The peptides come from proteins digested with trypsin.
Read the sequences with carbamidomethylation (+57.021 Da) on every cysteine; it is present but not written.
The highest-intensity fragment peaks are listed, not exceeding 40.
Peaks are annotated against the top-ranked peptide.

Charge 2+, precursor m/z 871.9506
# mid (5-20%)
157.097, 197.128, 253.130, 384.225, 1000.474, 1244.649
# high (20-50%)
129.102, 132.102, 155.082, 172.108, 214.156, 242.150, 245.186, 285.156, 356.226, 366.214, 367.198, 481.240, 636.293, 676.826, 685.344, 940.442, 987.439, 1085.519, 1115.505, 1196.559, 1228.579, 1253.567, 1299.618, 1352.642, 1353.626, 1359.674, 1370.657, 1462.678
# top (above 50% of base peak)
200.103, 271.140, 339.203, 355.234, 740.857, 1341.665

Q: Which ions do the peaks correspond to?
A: 132.10 [y(1)+ +L], 245.19 [y(2)+ +I], 1244.65 [y(12)+], 1359.67 [y(13)+ +D], 200.10 [b(2)+ +QA], 271.14 [b(3)+ +A], 384.23 [b(4)+ +I], 1085.52 [b(11)+], 636.29 [b(13)++ +EG], 1370.66 [b(14)+ +V], 355.23 [y(3)-H2O+], 1341.67 [y(13)-H2O+], 253.13 [b(3)-H2O+], 366.21 [b(4)-H2O+], 367.20 [b(4)-NH3+], 481.24 [b(5)-H2O+], 940.44 [b(9)-NH3+], 1196.56 [b(12)-H2O+], 1253.57 [b(13)-H2O+], 1352.64 [b(14)-H2O+], 1353.63 [b(14)-NH3+], 676.83 [b(14)-H2O++], 740.86 [b(15)-H2O++], 172.11 [a(2)+], 129.10 [internal GV-CO], 157.10 [internal GV], 214.16 [internal QI-CO], 242.15 [internal QI], 285.16 [internal GVQ]

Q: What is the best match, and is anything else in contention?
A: QAAIDSNKEGAEGVQIL
Chance of being right: 99%
Also possible: none

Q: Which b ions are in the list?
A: b2, b3, b4, b11, b13 and b14.